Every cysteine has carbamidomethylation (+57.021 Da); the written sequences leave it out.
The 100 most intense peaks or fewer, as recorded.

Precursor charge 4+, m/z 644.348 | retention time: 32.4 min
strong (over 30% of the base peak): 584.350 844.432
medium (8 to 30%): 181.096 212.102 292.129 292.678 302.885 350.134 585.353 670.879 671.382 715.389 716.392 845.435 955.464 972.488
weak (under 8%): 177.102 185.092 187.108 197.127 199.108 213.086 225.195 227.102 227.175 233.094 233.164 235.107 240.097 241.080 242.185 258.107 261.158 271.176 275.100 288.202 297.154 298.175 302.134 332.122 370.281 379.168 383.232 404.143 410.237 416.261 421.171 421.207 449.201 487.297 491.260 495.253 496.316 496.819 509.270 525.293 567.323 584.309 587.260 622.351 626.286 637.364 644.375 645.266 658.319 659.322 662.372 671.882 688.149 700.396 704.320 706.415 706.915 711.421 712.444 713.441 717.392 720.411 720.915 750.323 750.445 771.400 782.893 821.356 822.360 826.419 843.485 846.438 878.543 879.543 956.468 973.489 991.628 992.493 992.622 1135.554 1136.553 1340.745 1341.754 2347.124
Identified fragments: 288.202 y2 +LR, 416.261 y3 +Q, 487.297 y4 +A, 584.350 y5 +P, 292.678 y5^2+, 715.389 y6 +M, 844.432 y7 +E, 972.488 y8 +Q, 1135.554 y9 +Y, 242.185 b2 +KL, 370.281 b3 +K, 383.232 b7^2+, 878.543 b8 +L, 991.628 b9 +L, 496.316 b9^2+, 1340.745 b12 +FSD, 670.879 b12^2+, 720.411 b13^2+ +V, 271.176 y2-NH3, 567.323 y5-NH3, 826.419 y7-H2O, 955.464 y8-NH3, 662.372 b12-NH3^2+, 185.092 internal PS, 212.102 internal PN, 227.175 internal LL, 233.164 internal LF-CO, 235.107 internal FS, 240.097 internal QE-H2O, 258.107 internal QE, 261.158 internal LF, 292.129 internal YQ, 297.154 internal PAQ, 298.175 internal PSL, 302.134 internal SDV, 332.122 internal FSD-H2O, 350.134 internal FSD, 410.237 internal PAQL, 421.171 internal YQE, 449.201 internal FSDV, 509.270 internal PNPSL, 622.351 internal PNPSLL, 496.819 b9^2+ 13C, 585.353 y5 13C, 671.382 b12^2+ 13C, 671.882 b12^2+ 13C2, 716.392 y6 13C, 717.392 y6 13C2, 720.915 b13^2+ 13C, 845.435 y7 13C, 846.438 y7 13C2, 879.543 b8 13C, 956.468 y8-NH3 13C, 973.489 y8 13C, 1136.553 y9 13C, 1341.754 b12 13C
Best candidate: KLKPNPSLLFSDVYQEMPAQLR 99%
PTMs: none
Molecular formula: C117H188N30O33S
Intensity explained: 75%
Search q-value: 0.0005
Organism: Mus musculus
Stretches of unproven order: K1-L2, P4-S7, F10-D12, L21-R22

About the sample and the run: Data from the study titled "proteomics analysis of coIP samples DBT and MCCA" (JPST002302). The sample under study is from Mus musculus. Sample details: treatment: anti-DBT antibody pull-down. Digestion: trypsin. Instrument used: Q Exactive. Fragmentation used: HCD.